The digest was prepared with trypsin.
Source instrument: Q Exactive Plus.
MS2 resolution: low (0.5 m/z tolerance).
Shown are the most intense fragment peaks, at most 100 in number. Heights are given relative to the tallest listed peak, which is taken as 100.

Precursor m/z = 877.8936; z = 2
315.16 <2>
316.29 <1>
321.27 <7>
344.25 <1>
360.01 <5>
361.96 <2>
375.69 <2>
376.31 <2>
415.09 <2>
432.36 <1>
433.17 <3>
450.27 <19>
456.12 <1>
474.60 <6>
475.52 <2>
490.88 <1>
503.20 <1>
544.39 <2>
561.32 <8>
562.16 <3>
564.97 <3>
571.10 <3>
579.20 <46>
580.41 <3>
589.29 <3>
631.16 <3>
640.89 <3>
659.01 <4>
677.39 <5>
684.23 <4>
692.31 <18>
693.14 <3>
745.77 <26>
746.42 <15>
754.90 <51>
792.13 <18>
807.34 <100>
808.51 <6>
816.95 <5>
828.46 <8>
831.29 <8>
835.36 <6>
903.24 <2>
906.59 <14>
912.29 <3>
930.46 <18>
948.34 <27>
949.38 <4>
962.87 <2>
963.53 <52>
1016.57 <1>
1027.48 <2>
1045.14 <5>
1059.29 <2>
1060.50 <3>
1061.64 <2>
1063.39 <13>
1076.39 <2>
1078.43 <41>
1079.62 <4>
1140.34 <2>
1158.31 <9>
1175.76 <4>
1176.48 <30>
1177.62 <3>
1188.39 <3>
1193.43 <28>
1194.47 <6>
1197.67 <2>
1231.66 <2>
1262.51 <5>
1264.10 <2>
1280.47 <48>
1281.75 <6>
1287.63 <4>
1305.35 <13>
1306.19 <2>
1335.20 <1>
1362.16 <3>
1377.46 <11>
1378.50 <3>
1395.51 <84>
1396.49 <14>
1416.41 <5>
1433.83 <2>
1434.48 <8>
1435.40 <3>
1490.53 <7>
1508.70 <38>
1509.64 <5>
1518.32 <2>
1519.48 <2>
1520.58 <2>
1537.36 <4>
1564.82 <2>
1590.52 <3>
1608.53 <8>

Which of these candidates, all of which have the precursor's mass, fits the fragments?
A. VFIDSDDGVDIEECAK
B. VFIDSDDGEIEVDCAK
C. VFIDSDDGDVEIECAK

A, i.e. VFIDSDDGVDIEECAK. b and y ions matched in the spectrum: 27 for A, 19 for B and 23 for C.

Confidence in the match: 0.99
Marked peaks: 450.27: y(4); 579.20: y(5); 692.31: y(6); 807.34: y(7); 963.53: y(9); 1078.43: y(10); 1193.43: y(11); 1280.47: y(12); 640.89: y(12)^2+; 1395.51: y(13); 1508.70: y(14); 754.90: y(14)^2+; 828.46: y(15)^2+; 677.39: b(6); 792.13: b(7); 948.34: b(9); 1063.39: b(10); 1176.48: b(11); 1305.35: b(12); 1434.48: b(13); 1608.53: b(15); 433.17: y(4)-17; 1060.50: y(10)-18; 1262.51: y(12)-18; 1377.46: y(13)-18; 1490.53: y(14)-18; 745.77: y(14)-18^2+; 831.29: b(8)-18; 930.46: b(9)-18; 1287.63: b(12)-18; 1590.52: b(15)-18; 693.14: y(6) 13C; 808.51: y(7) 13C; 949.38: b(9) 13C; 1079.62: y(10) 13C; 1177.62: b(11) 13C; 1194.47: y(11) 13C; 1306.19: b(12) 13C; 1396.49: y(13) 13C; 1435.40: b(13) 13C